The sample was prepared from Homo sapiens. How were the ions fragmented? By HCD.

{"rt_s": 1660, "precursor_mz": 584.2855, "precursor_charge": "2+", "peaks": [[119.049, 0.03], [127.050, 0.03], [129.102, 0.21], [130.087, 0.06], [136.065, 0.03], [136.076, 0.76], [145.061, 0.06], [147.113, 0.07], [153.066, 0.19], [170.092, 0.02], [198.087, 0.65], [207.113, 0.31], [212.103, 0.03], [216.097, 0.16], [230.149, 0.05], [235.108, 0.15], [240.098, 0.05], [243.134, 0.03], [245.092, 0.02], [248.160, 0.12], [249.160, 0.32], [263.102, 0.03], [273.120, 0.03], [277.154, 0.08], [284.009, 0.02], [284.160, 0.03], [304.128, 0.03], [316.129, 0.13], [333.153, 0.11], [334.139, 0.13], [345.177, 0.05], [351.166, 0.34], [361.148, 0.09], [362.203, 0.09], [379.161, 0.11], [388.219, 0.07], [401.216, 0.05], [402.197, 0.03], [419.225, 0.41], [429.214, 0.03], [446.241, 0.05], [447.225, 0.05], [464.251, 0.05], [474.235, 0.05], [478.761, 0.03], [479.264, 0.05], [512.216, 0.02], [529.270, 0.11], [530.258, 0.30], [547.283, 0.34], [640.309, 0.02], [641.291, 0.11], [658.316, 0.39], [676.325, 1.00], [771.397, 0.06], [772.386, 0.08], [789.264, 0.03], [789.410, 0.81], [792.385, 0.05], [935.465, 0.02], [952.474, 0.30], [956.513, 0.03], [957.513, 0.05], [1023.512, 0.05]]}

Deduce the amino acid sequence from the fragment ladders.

Charge 2+ and m/z 584.2855 put the neutral mass of the precursor at 1166.556 Da.

We read the y series from the C-terminus, starting from water plus a proton (19.018):
y1 147.113: +128.095 = K
y2 248.160: +101.047 = T
y3 362.203: +114.043 = N
y4 419.225: +57.022 = G
y5 547.283: +128.058 = Q
y6 676.325: +129.042 = E
y7 789.410: +113.085 = L/I
y8 952.474: +163.064 = Y
y9 1023.512: +71.038 = A
The last y ion falls 144.05 short of MH+, which corresponds to a gap (could be G + S, in either order)

b ladder, starting at 1.007 for a proton, read from the N-terminus:
b2 145.061: +144.054 = a gap (could be G + S, in either order)
b3 216.097: +71.036 = A
b4 379.161: +163.064 = Y

From these steps alone: [144.054 Da]AYLEQGNTK. Any L could be I.

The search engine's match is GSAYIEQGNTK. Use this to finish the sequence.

GS accounts for the 144.054 gap (calc. 144.053).
Whole peptide: calculated 1166.557 Da, measured 1166.556.

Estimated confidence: 0.99
Interpreted peaks: {"y1": 147.11, "y2": 248.16, "y3": 362.20, "y4": 419.23, "y5": 547.28, "y6": 676.33, "y7": 789.41, "y8": 952.47, "y9": 1023.51, "b2": 145.06, "b3": 216.10, "b4": 379.16, "y1-H2O": 129.10, "y1-NH3": 130.09, "y2-H2O": 230.15, "y3-NH3": 345.18, "y4-H2O": 401.22, "y4-NH3": 402.20, "y5-H2O": 529.27, "y5-NH3": 530.26, "y6-H2O": 658.32, "y7-H2O": 771.40, "y7-NH3": 772.39, "b2-H2O": 127.05, "b3-H2O": 198.09, "b4-H2O": 361.15, "b5-H2O": 474.24, "a4": 351.17, "internal AY-CO": 207.11, "internal AY": 235.11, "internal IE": 243.13, "internal YI-CO": 249.16, "internal GNT": 273.12, "internal YI": 277.15, "immonium Y": 136.08}